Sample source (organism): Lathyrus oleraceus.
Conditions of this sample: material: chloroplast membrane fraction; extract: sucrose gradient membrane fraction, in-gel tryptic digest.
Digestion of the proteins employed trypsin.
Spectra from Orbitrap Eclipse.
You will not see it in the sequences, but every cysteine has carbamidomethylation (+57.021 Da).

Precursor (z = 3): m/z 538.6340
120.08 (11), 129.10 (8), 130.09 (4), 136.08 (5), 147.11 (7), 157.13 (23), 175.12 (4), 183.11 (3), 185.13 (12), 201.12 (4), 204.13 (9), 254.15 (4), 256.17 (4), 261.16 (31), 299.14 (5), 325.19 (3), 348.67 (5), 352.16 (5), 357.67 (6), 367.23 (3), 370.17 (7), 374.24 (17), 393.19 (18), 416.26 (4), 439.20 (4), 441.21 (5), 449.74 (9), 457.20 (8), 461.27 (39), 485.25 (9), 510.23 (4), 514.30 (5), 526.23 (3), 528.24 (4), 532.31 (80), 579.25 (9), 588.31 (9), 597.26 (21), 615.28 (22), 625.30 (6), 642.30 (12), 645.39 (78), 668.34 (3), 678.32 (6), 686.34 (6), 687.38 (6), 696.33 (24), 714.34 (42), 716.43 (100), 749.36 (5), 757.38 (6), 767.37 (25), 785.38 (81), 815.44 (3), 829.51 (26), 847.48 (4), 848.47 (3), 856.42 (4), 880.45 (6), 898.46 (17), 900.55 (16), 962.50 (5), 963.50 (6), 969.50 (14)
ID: APGGSASSVAIALASLGGK
Estimated confidence: good
PTMs: none
Elemental formula: C69H120N20O24
Calculated monoisotopic mass: 1612.8784 Da
Precursor error: +1.1 ppm
Explained intensity: 81%
Protein: Fructokinase-like 2 (KIW84_023860, A0A9D4YIK8)
Explained peaks: y1-18 129.10, y1-17 130.09, y1 147.11, int(AI-28) 157.13, int(SL-18) 183.11, int(AI) 185.13, int(SL) 201.12, y2 204.13, int(AIA) 256.17, y3 261.16, int(PGGS) 299.14, b5-18 352.16, b5 370.17, y4 374.24, b6 441.21, int(PGGSAS) 457.20, y5 461.27, b7-18 510.23, y6-18 514.30, b7 528.24, y6 532.31, b8-18 597.26, b8 615.28, y7 645.39, b9-18 696.33, b9 714.34, y8 716.43, a10 757.38, b10-18 767.37, b10 785.38, y9 829.51, b11-18 880.45, b11 898.46, y10 900.55, b12 969.50